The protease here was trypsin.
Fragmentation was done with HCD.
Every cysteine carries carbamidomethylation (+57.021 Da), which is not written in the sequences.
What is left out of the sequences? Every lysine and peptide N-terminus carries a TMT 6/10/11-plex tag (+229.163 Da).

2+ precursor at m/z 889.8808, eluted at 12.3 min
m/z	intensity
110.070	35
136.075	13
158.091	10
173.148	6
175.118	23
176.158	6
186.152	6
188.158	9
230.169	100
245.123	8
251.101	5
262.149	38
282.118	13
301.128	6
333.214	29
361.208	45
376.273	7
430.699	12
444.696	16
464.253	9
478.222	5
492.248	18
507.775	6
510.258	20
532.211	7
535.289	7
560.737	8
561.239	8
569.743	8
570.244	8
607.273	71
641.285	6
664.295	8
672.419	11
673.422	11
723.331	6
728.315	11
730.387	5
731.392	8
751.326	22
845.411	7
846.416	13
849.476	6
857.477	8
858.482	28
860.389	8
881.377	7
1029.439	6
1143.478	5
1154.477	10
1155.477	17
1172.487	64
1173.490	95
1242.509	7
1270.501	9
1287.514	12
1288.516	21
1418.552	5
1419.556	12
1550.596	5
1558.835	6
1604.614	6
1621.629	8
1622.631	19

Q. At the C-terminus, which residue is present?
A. Arginine, i.e. R.

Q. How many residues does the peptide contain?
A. 13 amino acid residues.

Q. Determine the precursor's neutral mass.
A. That works out to 1777.747 Da: (m/z − 1.00728) × 2.

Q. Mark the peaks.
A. y1 (175.118), y2 (262.149), y4 (478.222), y5 (641.285), y6 (728.315), y10 (1172.487), y11 (1287.514), y12 (1418.552), b1 (361.208), b2 (492.248), b3 (607.273), b4 (664.295), b5 (751.326), b6++ (444.696), b8++ (569.743), y1-NH3 (158.091), y2-NH3 (245.123), y10-H2O (1154.477), b8-H2O++ (560.737), a1 (333.214), a2 (464.253), a5 (723.331), internal-YS (251.101), internal-GSH (282.118), internal-HY (301.128), H immonium (110.070), Y immonium (136.075), whole tag (230.169), b8-H2O++ iso1 (561.239), b8++ iso1 (570.244)

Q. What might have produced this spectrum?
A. MMN[Deamidated]GSHYSYSESR
Probability: 99%